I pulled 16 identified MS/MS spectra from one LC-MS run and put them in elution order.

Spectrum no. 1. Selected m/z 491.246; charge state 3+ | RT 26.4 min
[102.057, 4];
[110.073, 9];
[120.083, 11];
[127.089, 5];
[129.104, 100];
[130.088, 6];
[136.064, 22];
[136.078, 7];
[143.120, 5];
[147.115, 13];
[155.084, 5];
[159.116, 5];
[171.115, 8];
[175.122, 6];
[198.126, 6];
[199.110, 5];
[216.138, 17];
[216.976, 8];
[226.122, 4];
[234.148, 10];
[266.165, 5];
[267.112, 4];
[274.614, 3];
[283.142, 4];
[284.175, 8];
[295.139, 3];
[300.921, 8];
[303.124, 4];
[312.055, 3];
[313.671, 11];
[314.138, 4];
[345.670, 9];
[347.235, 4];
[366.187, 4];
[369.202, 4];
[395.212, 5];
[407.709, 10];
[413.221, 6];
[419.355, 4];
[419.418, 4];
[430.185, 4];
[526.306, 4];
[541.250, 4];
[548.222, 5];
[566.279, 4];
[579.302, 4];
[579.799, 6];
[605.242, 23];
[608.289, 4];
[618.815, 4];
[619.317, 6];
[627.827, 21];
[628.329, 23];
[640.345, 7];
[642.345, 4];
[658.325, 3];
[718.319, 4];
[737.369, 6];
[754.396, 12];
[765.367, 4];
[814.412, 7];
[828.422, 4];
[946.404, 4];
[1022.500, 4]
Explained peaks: 102.057 -> imm(E), 110.073 -> imm(H), 129.104 -> y1-H2O, 130.088 -> y1-NH3, 147.115 -> y1, 266.165 -> y2-H2O, 274.614 -> b4++, 284.175 -> y2, 303.124 -> b5++, 395.212 -> y3-H2O, 413.221 -> y3, 526.306 -> y4, 548.222 -> b4, 605.242 -> b5, 640.345 -> y5, 718.319 -> b6, 737.369 -> y6-NH3, 754.396 -> y6, 946.404 -> b8
Plausible peptides:
- DREM[+15.9949]GINNIEHK (secure)
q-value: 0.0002

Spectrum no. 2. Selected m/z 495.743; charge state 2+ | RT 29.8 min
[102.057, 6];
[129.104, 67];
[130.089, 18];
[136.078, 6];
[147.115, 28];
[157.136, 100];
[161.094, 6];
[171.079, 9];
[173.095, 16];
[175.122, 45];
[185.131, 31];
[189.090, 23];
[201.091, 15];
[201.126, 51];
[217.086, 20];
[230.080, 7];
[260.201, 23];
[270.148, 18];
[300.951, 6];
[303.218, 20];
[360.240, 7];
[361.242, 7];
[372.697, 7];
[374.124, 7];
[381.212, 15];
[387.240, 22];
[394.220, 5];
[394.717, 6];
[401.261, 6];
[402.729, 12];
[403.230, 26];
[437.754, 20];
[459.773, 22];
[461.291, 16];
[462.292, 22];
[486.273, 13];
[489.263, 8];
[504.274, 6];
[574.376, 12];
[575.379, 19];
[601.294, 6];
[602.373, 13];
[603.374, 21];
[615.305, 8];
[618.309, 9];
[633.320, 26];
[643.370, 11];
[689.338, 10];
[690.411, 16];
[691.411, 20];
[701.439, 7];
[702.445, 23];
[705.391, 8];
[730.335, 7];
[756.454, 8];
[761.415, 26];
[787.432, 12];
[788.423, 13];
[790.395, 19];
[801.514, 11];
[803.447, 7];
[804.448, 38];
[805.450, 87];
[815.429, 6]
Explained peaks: 102.057 -> imm(E), 173.095 -> a2, 175.122 -> y1, 201.091 -> b2, 489.263 -> y3, 618.309 -> y4, 790.395 -> y6
Plausible peptides:
- AETAEWQR (probable)
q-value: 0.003

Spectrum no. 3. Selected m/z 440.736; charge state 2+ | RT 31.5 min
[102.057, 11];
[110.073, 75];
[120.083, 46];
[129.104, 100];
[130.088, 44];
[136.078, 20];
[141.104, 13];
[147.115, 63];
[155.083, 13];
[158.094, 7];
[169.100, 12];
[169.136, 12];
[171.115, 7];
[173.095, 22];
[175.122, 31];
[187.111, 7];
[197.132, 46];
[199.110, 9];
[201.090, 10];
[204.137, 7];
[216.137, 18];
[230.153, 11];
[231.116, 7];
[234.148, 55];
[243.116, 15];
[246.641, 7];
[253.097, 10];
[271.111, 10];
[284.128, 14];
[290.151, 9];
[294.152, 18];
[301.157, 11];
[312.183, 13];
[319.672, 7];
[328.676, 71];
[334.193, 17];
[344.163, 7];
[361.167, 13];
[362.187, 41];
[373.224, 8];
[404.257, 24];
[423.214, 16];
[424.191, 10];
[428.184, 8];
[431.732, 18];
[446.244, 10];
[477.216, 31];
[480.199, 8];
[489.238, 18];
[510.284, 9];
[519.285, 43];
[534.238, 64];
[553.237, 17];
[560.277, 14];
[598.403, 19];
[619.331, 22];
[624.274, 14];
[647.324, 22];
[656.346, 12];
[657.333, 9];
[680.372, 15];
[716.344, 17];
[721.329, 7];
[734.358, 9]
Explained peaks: 110.073 -> imm(H), 129.104 -> y1-H2O, 130.088 -> y1-NH3, 147.115 -> y1, 171.115 -> int(GL), 197.132 -> a2, 216.137 -> y2-H2O, 234.148 -> y2, 253.097 -> int(HD), 319.672 -> y6-H2O++, 328.676 -> y6++, 334.193 -> a3, 362.187 -> b3, 404.257 -> y4, 431.732 -> prec-H2O++, 477.216 -> b4, 519.285 -> y5, 534.238 -> b5, 619.331 -> a6, 647.324 -> b6, 656.346 -> y6, 716.344 -> b7-H2O, 734.358 -> b7
Plausible peptides:
- [-17.0265]-QIHDGLSK (secure)
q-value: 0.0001

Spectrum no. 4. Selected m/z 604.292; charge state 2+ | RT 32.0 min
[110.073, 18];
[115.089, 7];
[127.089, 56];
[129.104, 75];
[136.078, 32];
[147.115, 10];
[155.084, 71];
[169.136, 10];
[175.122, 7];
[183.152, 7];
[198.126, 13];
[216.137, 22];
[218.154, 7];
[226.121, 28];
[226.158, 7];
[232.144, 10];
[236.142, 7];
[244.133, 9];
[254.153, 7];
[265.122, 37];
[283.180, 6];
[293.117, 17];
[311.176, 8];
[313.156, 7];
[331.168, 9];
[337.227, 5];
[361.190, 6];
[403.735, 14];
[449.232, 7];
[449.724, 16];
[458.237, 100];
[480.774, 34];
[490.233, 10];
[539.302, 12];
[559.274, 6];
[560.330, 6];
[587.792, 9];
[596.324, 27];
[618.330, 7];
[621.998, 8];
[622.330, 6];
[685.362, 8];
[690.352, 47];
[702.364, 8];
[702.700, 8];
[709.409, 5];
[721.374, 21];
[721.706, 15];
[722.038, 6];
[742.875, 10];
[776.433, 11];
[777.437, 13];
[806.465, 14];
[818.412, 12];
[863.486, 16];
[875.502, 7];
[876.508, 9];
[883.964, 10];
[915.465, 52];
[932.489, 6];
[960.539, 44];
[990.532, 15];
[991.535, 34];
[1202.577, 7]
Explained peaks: 136.078 -> imm(Y), 175.122 -> y1, 232.144 -> y2, 265.122 -> a2, 293.117 -> b2, 313.156 -> int(PQS), 361.190 -> y3, 449.232 -> y8-H2O++, 449.724 -> y8-NH3++, 458.237 -> y8++, 490.233 -> y4, 690.352 -> y6, 818.412 -> y7, 915.465 -> y8
Plausible peptides:
- YEPQSIEEGR (secure)
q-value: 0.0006

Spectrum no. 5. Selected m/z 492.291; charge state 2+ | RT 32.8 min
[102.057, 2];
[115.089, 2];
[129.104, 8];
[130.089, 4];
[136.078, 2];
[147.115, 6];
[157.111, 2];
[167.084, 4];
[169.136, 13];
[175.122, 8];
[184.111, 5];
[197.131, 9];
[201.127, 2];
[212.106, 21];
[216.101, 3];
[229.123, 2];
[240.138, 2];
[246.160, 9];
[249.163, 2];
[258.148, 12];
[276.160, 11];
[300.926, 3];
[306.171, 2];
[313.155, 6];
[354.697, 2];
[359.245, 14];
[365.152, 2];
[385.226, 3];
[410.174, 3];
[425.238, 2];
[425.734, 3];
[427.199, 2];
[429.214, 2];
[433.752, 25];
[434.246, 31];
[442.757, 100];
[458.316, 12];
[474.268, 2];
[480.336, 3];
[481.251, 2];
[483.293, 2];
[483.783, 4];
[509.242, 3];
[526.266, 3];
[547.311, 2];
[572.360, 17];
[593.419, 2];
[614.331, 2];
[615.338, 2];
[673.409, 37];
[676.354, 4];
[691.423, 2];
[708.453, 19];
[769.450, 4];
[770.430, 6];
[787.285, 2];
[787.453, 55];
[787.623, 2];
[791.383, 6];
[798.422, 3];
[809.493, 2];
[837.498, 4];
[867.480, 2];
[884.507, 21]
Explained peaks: 157.111 -> y1-H2O, 169.136 -> a2, 175.122 -> y1, 184.111 -> int(PN-CO), 197.131 -> b2, 212.106 -> int(PN), 216.101 -> int(NT), 246.160 -> y2, 313.155 -> int(PNT), 359.245 -> y3, 385.226 -> y7-H2O++, 427.199 -> int(PNTN), 429.214 -> int(NTNV), 433.752 -> y8-H2O++, 434.246 -> y8-NH3++, 442.757 -> y8++, 458.316 -> y4, 483.783 -> prec-NH3++, 509.242 -> b5-NH3, 526.266 -> b5, 572.360 -> y5, 673.409 -> y6, 770.430 -> y7-NH3, 787.453 -> y7, 867.480 -> y8-NH3, 884.507 -> y8
Plausible peptides:
- VPNTNVIAR (secure)
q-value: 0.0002
Likely also present: RPILIDEK (2+, m/z 492.30): 147.115 -> y1, 276.160 -> y2, 480.336 -> b4, 593.419 -> b5, 708.453 -> b6, 837.498 -> b7

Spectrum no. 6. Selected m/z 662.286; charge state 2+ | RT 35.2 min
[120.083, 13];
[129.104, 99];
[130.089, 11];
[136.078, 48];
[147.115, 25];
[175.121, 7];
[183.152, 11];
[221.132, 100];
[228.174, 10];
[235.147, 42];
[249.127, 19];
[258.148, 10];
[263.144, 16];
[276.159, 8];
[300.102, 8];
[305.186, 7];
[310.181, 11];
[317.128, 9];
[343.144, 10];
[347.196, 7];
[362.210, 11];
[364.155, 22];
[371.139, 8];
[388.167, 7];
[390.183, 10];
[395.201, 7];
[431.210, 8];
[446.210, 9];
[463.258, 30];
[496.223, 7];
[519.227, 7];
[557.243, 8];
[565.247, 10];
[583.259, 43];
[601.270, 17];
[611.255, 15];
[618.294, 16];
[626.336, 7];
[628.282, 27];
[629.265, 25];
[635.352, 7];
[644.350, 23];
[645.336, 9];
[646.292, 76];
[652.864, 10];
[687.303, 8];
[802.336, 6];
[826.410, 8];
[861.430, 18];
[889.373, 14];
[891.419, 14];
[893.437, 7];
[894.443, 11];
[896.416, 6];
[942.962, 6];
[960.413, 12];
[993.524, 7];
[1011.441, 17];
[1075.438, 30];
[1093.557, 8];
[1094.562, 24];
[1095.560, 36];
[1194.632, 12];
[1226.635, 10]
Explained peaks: 120.083 -> imm(F), 129.104 -> y1-H2O, 130.089 -> y1-NH3, 136.078 -> imm(Y), 147.115 -> y1, 221.132 -> a2, 249.127 -> b2, 364.155 -> b3, 395.201 -> y3, 802.336 -> y6, 889.373 -> y7, 896.416 -> y8-CH4SO, 960.413 -> y8, 1011.441 -> y9-CH4SO, 1075.438 -> y9
Plausible peptides:
- TFDASDYEM[+15.9949]TK (secure)
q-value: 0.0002

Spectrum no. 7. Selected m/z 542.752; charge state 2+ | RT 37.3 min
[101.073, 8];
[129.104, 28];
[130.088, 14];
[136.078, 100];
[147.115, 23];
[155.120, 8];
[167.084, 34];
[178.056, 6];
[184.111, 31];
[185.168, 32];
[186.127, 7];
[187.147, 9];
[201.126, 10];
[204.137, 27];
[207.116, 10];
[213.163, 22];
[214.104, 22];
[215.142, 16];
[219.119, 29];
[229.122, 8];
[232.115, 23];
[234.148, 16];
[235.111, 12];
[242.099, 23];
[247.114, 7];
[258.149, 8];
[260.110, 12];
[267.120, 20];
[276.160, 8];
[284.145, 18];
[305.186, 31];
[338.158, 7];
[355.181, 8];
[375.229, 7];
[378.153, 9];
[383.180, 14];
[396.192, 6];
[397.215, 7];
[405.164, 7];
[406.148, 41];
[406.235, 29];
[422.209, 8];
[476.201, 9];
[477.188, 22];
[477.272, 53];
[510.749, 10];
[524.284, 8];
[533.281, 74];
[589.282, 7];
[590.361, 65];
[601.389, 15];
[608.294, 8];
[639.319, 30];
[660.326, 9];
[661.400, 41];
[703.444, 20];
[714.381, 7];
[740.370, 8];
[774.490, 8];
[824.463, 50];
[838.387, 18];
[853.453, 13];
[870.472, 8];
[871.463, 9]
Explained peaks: 129.104 -> y1-H2O, 130.088 -> y1-NH3, 147.115 -> y1, 219.119 -> a2, 234.148 -> y2, 247.114 -> b2, 422.209 -> y4, 510.749 -> prec-CH4SO++, 608.294 -> y5, 838.387 -> y7
Plausible peptides:
- M[+15.9949]VTEWGMSK (probable)
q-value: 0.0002
Likely also present: QMYALATTGK (2+, m/z 542.29): 204.137 -> y2, 260.110 -> b2, 305.186 -> y3, 406.235 -> y4, 477.272 -> y5, 590.361 -> y6, 661.400 -> y7, 824.463 -> y8

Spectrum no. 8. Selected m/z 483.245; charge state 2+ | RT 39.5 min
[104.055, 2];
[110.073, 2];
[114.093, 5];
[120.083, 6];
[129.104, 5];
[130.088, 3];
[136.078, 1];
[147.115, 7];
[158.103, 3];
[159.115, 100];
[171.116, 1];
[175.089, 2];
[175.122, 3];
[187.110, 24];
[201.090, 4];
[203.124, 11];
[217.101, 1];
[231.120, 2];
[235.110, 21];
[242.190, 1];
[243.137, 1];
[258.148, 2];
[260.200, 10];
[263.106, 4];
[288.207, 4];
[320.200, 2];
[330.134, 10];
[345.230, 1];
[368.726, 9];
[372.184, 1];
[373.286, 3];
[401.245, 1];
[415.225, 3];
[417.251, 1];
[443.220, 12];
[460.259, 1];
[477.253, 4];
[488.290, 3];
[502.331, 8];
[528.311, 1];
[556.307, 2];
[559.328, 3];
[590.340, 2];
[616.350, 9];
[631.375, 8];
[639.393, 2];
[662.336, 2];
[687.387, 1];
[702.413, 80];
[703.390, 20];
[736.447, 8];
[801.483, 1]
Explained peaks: 120.083 -> imm(F), 175.122 -> y1, 235.110 -> a2, 263.106 -> b2, 288.207 -> y2, 417.251 -> y3, 488.290 -> y4, 559.328 -> y5, 616.350 -> y6, 703.390 -> y7
Plausible peptides:
- DFSGAAELR (probable)
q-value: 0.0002

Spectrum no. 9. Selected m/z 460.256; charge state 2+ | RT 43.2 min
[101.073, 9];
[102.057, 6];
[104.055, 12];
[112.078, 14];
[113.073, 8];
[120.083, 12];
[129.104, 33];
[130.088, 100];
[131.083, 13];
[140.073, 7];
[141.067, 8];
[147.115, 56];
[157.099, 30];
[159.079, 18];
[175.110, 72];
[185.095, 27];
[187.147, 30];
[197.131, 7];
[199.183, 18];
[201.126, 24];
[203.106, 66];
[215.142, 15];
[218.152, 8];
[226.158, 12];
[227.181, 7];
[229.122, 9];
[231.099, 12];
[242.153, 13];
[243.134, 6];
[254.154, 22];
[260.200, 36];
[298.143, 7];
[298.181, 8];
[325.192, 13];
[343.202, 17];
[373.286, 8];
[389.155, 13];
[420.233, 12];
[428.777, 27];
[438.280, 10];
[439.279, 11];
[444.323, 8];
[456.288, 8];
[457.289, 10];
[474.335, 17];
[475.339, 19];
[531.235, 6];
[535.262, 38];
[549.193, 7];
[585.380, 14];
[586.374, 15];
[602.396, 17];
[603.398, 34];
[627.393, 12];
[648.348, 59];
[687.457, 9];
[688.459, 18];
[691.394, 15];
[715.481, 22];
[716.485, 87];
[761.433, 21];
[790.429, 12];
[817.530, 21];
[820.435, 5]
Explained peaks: 129.104 -> y1-H2O, 130.088 -> y1-NH3, 131.083 -> a2, 141.067 -> b2-H2O, 147.115 -> y1, 159.079 -> b2, 254.154 -> b3-H2O, 260.200 -> y2, 389.155 -> int(IDC[+57.0215]), 420.233 -> y3, 535.262 -> y4, 648.348 -> y5, 761.433 -> y6
Plausible peptides:
- GTIIDC[+57.0215]IK (secure)
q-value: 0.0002

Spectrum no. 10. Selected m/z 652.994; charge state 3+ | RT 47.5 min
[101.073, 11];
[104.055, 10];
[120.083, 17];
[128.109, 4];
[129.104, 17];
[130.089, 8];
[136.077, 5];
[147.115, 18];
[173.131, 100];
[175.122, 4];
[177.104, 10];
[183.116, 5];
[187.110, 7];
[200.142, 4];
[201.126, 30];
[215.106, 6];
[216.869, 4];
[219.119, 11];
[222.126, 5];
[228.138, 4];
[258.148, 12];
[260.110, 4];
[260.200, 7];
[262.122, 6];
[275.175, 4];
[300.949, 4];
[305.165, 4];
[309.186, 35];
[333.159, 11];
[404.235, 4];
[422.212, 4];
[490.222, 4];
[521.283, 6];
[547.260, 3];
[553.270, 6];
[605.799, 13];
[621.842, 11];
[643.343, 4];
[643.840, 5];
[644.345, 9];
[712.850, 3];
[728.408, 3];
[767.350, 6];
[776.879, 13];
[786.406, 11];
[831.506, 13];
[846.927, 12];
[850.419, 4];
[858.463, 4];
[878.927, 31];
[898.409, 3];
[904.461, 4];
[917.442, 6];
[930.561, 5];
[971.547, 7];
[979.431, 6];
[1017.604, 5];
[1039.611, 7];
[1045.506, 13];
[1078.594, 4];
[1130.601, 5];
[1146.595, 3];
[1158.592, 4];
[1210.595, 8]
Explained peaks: 101.073 -> imm(Q), 104.055 -> imm(M), 120.083 -> imm(F), 129.104 -> y1-H2O, 130.089 -> y1-NH3, 147.115 -> y1, 173.131 -> a2, 183.116 -> b2-H2O, 187.110 -> int(VD-CO), 201.126 -> b2, 215.106 -> int(VD), 228.138 -> int(GAV), 258.148 -> b3, 262.122 -> int(GFG), 275.175 -> y2, 333.159 -> int(GFGA), 422.212 -> y3, 521.283 -> y4, 605.799 -> y10++, 712.850 -> y12++, 776.879 -> y14++, 846.927 -> y16-CH4SO++, 850.419 -> y15++, 878.927 -> y16++, 898.409 -> y7, 1146.595 -> y10-CH4SO, 1210.595 -> y10
Plausible peptides:
- TVGFGAVDPSKDFDVM[+15.9949]QK (secure)
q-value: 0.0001

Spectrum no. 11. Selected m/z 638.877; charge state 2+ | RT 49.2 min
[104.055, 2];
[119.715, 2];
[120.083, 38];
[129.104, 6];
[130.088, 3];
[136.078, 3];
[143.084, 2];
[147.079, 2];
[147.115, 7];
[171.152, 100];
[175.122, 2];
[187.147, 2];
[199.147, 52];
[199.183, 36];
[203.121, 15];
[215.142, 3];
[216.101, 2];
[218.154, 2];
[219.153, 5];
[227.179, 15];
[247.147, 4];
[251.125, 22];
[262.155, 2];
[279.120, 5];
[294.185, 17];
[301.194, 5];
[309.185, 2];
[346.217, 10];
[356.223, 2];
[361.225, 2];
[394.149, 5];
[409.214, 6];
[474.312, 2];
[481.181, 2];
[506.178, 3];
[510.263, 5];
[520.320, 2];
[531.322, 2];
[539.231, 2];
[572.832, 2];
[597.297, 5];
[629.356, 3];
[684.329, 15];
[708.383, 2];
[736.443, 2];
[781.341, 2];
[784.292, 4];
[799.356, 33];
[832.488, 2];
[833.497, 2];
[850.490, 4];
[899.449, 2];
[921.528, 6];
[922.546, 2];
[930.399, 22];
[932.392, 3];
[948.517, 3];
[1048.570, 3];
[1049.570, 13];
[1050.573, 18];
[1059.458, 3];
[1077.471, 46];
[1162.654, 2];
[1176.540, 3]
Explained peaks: 136.078 -> imm(Y), 175.122 -> y1, 199.183 -> a2, 227.179 -> b2, 262.155 -> y2, 356.223 -> b3, 361.225 -> y3, 474.312 -> y4, 736.443 -> y6, 850.490 -> y7, 921.528 -> y8, 1050.573 -> y9
Plausible peptides:
- LIEANVYIVSR (secure)
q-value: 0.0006
Likely also present: VVFMDSSTDFK (2+, m/z 638.31): 147.115 -> y1, 199.147 -> b2, 294.185 -> y2, 346.217 -> b3, 409.214 -> y3, 510.263 -> y4, 597.297 -> y5, 684.329 -> y6, 799.356 -> y7, 930.399 -> y8, 1077.471 -> y9, 1176.540 -> y10

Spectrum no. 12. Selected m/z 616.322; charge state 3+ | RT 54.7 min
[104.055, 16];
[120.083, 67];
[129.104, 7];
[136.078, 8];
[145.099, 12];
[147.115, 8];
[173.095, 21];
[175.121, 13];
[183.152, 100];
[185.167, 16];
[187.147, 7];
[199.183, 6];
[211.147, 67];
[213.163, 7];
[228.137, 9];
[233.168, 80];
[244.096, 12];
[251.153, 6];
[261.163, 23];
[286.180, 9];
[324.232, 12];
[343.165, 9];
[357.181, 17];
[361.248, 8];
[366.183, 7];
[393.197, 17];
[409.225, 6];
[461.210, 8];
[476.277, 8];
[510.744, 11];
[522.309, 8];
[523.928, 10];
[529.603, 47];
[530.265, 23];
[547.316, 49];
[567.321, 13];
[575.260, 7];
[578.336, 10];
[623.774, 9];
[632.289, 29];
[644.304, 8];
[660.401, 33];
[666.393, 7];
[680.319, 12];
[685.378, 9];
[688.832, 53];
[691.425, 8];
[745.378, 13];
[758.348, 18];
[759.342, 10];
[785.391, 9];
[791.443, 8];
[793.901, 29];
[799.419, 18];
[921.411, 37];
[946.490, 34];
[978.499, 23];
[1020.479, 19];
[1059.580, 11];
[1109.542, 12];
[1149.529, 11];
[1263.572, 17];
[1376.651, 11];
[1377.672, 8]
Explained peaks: 104.055 -> imm(M), 120.083 -> imm(F), 136.078 -> imm(Y), 175.121 -> y1, 183.152 -> int(PI-CO), 211.147 -> int(PI), 228.137 -> int(IN), 233.168 -> a2, 244.096 -> int(NE), 261.163 -> b2, 324.232 -> int(PII), 343.165 -> int(NEV), 357.181 -> int(INE), 393.197 -> y3, 461.210 -> y7++, 510.744 -> y8++, 529.603 -> y13+++, 567.321 -> int(PIINE), 623.774 -> y10-NH3++, 632.289 -> y10++, 644.304 -> y5, 666.393 -> int(PIINEV), 680.319 -> y11-NH3++, 688.832 -> y11++, 745.378 -> y12++, 758.348 -> y6, 785.391 -> y13-NH3++, 793.901 -> y13++, 921.411 -> y7, 1020.479 -> y8, 1149.529 -> y9, 1263.572 -> y10, 1376.651 -> y11
Plausible peptides:
- LFPIINEVYNNHSMR (secure)
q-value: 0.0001
Likely also present: TAIFNYLYAR (2+, m/z 616.33): 173.095 -> b2, 286.180 -> b3, 409.225 -> y3, 522.309 -> y4, 685.378 -> y5, 799.419 -> y6, 946.490 -> y7, 1059.580 -> y8

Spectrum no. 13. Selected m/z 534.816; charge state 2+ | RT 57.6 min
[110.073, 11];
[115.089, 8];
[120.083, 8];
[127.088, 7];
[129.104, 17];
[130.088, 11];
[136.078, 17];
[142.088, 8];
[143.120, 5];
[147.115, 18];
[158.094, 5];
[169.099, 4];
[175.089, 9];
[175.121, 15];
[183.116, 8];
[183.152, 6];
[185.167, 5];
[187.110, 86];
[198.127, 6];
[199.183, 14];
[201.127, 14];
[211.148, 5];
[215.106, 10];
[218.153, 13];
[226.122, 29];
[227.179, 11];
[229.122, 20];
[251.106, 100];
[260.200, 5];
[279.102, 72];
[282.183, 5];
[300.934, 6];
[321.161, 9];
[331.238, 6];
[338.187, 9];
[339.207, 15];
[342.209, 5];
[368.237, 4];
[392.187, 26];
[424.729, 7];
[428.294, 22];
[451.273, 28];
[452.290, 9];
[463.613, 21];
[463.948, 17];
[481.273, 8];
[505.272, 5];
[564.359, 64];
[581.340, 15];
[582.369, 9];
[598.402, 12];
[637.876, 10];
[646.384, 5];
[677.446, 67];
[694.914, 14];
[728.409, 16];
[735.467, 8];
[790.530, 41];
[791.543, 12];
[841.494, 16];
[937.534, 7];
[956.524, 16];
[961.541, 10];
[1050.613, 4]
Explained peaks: 136.078 -> imm(Y), 158.094 -> y1-NH3, 175.121 -> y1, 199.183 -> int(LL-CO), 227.179 -> int(LL), 251.106 -> a2, 279.102 -> b2, 321.161 -> y2-NH3, 338.187 -> y2, 392.187 -> b3, 451.273 -> y3, 505.272 -> b4, 564.359 -> y4, 677.446 -> y5, 790.530 -> y6
Plausible peptides:
- DYLLIIYR (secure)
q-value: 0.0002
Likely also present: LDLFSYAIK (2+, m/z 535.31): 147.115 -> y1, 229.122 -> b2, 260.200 -> y2, 331.238 -> y3, 342.209 -> b3, 581.340 -> y5, 728.409 -> y6, 841.494 -> y7, 956.524 -> y8

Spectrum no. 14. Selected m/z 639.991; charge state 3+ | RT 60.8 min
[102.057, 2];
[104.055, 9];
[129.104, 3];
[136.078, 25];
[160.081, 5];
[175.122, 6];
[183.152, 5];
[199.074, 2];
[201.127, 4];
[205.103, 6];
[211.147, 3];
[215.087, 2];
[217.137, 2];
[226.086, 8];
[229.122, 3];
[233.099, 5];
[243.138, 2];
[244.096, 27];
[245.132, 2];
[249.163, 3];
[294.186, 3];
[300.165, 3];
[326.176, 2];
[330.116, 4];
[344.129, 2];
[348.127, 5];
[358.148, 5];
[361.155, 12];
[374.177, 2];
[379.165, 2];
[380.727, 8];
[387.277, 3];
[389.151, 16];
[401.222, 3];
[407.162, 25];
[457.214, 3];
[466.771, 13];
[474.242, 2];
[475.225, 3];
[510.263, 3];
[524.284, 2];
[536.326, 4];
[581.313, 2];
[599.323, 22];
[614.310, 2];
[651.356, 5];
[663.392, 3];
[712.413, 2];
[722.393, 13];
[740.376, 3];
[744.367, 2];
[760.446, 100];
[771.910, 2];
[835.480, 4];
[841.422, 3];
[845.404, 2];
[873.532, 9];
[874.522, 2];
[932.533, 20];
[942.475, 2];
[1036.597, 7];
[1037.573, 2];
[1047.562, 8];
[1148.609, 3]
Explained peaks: 102.057 -> a1, 104.055 -> imm(M), 129.104 -> y1-H2O, 201.127 -> a2, 229.122 -> b2, 294.186 -> y2, 358.148 -> b3-H2O, 510.263 -> y4, 740.376 -> y6, 771.910 -> y13++, 841.422 -> y7, 845.404 -> b7-H2O, 942.475 -> y8
Plausible peptides:
- EVM[+15.9949]PFKDLTTVMSEFK (probable)
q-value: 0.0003
Likely also present: IDELMAAVDSYIPTPER (3+, m/z 640.66): 175.122 -> y1, 401.222 -> y3, 599.323 -> y5, 712.413 -> y6, 744.367 -> b7

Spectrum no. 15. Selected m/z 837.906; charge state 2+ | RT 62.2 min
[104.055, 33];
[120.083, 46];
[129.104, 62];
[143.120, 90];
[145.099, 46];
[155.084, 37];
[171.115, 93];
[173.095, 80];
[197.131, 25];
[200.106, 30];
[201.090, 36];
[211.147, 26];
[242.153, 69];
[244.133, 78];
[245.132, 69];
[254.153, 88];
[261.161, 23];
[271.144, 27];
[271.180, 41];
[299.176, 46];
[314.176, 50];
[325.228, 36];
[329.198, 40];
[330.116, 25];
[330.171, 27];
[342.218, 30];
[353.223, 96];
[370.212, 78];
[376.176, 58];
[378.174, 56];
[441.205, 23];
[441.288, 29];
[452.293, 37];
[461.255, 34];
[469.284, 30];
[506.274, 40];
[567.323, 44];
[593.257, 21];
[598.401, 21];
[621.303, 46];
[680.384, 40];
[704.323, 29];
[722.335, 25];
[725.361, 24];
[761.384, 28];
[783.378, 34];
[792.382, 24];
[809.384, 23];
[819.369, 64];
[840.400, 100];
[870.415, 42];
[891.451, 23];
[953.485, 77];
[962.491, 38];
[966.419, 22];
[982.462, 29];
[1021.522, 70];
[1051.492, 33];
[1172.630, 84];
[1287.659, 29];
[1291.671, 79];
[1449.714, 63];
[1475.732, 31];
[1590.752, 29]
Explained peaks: 104.055 -> imm(M), 120.083 -> imm(F), 129.104 -> y1-H2O, 244.133 -> y3-NH3, 261.161 -> y3, 330.116 -> b3-H2O, 704.323 -> b6-H2O, 783.378 -> y7, 840.400 -> y8, 953.485 -> y9
Plausible peptides:
- ESMFNIIGPYFDGGK (probable)
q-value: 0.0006
Likely also present: AELAPLVMDYMIPGR (2+, m/z 838.45): 201.090 -> b2, 314.176 -> b3, 329.198 -> y3, 982.462 -> y8, 1291.671 -> y11

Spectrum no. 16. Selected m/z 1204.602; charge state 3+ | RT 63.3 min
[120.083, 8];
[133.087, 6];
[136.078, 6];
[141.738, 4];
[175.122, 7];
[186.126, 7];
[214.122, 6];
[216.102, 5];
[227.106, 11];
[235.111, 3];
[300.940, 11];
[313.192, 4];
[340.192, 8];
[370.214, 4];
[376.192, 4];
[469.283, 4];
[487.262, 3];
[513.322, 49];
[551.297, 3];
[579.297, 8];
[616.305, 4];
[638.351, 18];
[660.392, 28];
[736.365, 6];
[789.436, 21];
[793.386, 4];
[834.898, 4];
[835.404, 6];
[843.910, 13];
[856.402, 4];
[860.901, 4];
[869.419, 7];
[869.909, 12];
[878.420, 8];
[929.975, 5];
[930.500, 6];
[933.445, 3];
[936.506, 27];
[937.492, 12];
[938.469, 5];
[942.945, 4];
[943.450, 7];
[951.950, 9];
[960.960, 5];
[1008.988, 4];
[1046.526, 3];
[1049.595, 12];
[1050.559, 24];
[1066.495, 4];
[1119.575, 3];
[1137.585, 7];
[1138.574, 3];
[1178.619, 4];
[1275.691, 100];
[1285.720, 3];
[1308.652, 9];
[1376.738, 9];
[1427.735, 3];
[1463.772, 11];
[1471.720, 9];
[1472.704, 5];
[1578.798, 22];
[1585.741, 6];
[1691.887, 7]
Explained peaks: 120.083 -> imm(F), 136.078 -> imm(Y), 175.122 -> y1, 186.126 -> a2, 214.122 -> b2, 216.102 -> int(NT), 227.106 -> int(PE), 235.111 -> int(SF), 313.192 -> b3, 340.192 -> int(PEL), 376.192 -> int(FID), 487.262 -> int(PELF), 513.322 -> y4, 551.297 -> a5, 579.297 -> b5, 616.305 -> int(PELFE), 638.351 -> y10++, 660.392 -> y5, 736.365 -> b13++, 789.436 -> y6, 793.386 -> b14++, 834.898 -> b15-H2O++, 835.404 -> b15-H2O++ isotope, 843.910 -> b15++, 878.420 -> b16-H2O++, 936.506 -> y7, 951.950 -> b17-H2O++, 960.960 -> b17++, 1008.988 -> b18-NH3++, 1049.595 -> y8, 1050.559 -> b9, 1066.495 -> b19-NH3++, 1119.575 -> b10-H2O, 1137.585 -> b10, 1275.691 -> y10, 1308.652 -> b12, 1376.738 -> y11, 1463.772 -> y12, 1471.720 -> b13, 1578.798 -> y13, 1691.887 -> y14
Plausible peptides:
- NVVEHPNFISGNYNTSFIDSTPELFEFPQLR (secure)
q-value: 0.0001

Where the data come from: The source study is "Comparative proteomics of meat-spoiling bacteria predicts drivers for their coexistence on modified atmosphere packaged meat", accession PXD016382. Sample conditions: material: bacterial cells; medium: meat simulation medium; time: exponential growth phase. The sample was digested using trypsin. Setup: Q Exactive HF-X, HCD.